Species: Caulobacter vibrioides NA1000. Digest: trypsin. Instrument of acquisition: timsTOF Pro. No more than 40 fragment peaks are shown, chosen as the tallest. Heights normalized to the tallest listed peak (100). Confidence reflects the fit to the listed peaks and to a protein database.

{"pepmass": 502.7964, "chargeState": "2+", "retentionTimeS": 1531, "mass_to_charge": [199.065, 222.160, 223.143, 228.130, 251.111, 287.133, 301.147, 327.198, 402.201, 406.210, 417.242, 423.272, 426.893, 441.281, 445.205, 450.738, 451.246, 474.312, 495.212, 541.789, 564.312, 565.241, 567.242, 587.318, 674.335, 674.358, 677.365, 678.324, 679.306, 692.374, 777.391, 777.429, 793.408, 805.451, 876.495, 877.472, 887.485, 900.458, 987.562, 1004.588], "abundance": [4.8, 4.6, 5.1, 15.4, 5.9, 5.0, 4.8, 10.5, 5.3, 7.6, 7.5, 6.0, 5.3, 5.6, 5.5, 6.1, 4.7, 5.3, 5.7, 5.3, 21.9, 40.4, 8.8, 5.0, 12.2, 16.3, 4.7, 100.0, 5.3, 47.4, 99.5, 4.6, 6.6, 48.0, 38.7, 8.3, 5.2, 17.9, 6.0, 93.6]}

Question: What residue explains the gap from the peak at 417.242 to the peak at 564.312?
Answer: The step is 147.070; phenylalanine (F) has residue mass 147.068 and matches it.

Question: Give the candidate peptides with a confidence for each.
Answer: KALQFIER
Assignment confidence: 99%

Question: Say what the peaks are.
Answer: 1004.588 (prec), 805.451 (y6), 692.374 (y5), 876.495 (y7), 564.312 (y4), 674.358 (y5-H2O), 417.242 (y3), 423.272 (b4-H2O), 441.281 (b4), 287.133 (y2-NH3)

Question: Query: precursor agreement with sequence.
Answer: The expected m/z is 502.7980, making the error -3.2 ppm.

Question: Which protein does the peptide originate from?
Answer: DUF2336 domain-containing protein (CCNA_00997, A0A0H3C584), residues 240 to 247.